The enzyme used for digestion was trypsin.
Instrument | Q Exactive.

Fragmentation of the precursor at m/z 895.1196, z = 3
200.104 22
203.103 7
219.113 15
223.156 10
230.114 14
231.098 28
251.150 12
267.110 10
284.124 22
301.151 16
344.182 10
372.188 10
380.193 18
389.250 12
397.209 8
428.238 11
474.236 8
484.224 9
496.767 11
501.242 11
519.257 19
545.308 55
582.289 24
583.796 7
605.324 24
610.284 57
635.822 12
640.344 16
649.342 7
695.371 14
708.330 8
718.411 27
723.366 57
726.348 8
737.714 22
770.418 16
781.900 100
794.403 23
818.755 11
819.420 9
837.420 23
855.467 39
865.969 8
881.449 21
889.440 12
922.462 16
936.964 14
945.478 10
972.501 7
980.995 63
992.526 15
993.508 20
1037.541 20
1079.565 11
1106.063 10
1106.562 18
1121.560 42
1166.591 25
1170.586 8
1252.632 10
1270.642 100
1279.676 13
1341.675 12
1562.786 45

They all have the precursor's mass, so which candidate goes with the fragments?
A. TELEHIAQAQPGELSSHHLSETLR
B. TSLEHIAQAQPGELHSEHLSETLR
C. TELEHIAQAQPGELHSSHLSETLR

Chosen: A (TELEHIAQAQPGELSSHHLSETLR).

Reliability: 0.99
Peak assignments: 200.104 [internal AQ], 203.103 [a2], 223.156 [internal HI-CO], 231.098 [b2], 251.150 [internal HI], 267.110 [internal EH], 284.124 [internal PGE], 344.182 [b3], 380.193 [internal LEH], 389.250 [y3], 397.209 [internal PGEL], 428.238 [y7^2], 496.767 [y8^2], 582.289 [a5], 583.796 [y10^2], 605.324 [y5], 610.284 [b5], 640.344 [y11^2], 695.371 [a6], 718.411 [y6], 723.366 [b6], 781.900 [y14^2], 794.403 [b7], 855.467 [y7], 881.449 [y16^2], 889.440 [precursor-NH3^3], 922.462 [b8], 936.964 [y17-NH3^2], 945.478 [y17^2], 980.995 [y18^2], 992.526 [y8], 993.508 [b9], 1037.541 [y19^2], 1079.565 [y9], 1106.063 [y20^2], 1106.562 [y20^2+i], 1121.560 [b10], 1166.591 [y10], 1170.586 [y21^2], 1279.676 [y11], 1562.786 [y14]